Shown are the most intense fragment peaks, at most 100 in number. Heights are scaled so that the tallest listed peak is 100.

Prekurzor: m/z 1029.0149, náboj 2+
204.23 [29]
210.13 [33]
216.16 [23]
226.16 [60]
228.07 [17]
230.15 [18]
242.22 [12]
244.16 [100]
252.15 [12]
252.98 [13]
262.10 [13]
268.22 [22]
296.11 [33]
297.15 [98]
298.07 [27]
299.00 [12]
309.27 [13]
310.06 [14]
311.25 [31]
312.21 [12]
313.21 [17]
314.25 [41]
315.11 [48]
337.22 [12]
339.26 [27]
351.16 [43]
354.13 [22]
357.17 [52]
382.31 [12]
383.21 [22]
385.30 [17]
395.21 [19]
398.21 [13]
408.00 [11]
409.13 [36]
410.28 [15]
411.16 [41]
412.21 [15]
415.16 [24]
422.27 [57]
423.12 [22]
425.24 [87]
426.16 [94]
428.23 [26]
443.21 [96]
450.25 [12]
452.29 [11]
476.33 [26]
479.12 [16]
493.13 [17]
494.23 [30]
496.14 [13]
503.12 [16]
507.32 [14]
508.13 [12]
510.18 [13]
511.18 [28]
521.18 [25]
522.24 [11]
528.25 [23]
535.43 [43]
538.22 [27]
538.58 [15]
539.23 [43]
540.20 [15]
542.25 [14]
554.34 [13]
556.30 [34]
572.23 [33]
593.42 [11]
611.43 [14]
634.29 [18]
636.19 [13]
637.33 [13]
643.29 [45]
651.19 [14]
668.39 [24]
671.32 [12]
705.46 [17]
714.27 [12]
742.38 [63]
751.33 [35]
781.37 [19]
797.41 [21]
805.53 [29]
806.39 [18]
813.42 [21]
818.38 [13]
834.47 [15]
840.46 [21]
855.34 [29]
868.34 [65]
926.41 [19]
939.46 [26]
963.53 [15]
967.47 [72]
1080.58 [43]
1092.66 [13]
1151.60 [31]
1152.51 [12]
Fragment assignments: 204.23 [y2] | 296.11 [b3-H2O] | 297.15 [b3-NH3] | 314.25 [b3] | 351.16 [y3] | 422.27 [y4] | 423.12 [y4 13C] | 425.24 [b4-H2O] | 426.16 [b4-NH3] | 443.21 [b4] | 535.43 [y5] | 539.23 [b5-NH3] | 540.20 [b5-NH3 13C] | 556.30 [b5] | 634.29 [y6] | 705.46 [y7] | 751.33 [y15^2] | 781.37 [b8] | 834.47 [y8] | 963.53 [y9] | 1092.66 [y10]
Shortlist:
#1 QANELPGAPSQ(deam)EEAVIAFGK (confidence 0.90)
#2 QANELPGAPSQEEAVIAFGK picked at isotope +1 (confidence 0.05)
Modifications: deamidation on Q11
Molecular formula: C90H141N23O32
Theoretical neutral mass: 2056.0113 Da
Backbone bonds with an ion: 13 of 19
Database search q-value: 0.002
Measured neutral mass: 2056.015 Da

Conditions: Digestion of the proteins employed trypsin. The fragmentation method was HCD. Fragments were measured at unit resolution, so match them within 0.5 m/z.